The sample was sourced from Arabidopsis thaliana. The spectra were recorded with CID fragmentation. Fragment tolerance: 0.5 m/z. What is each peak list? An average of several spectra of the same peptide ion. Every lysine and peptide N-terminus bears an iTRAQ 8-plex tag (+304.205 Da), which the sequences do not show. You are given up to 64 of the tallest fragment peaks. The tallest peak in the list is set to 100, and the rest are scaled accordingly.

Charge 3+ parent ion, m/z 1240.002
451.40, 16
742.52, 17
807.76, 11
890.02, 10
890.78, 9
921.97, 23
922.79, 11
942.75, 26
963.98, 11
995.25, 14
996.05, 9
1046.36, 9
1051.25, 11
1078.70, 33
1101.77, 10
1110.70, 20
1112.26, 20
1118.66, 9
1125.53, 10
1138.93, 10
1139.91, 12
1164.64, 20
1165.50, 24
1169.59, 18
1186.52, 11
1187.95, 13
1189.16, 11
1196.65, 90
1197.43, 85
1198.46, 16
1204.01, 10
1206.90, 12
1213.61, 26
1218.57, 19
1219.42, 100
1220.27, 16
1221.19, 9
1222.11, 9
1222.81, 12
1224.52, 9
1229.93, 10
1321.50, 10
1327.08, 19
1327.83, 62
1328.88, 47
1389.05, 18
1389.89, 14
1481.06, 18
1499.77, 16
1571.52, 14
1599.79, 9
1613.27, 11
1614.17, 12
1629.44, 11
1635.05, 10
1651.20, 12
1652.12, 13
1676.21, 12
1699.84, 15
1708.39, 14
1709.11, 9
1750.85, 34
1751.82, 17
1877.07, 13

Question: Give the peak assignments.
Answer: [(451.40, "y1"), (742.52, "y4"), (942.75, "y6"), (1169.59, "y9"), (1327.83, "y11"), (1651.20, "y26^2"), (1078.70, "b4"), (1614.17, "b8"), (807.76, "b8^2"), (1046.36, "b13^2"), (1110.70, "b14^2"), (1389.05, "b21^2"), (1101.77, "b14-H2O^2"), (1328.88, "y11 13C")]

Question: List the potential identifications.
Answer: IIKDFM(ox)IQGGDFTEGNGTGGISIYGAK
Confidence: 99%
Other contenders: none found

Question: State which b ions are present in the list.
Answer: b4, b8, b13, b14 and b21.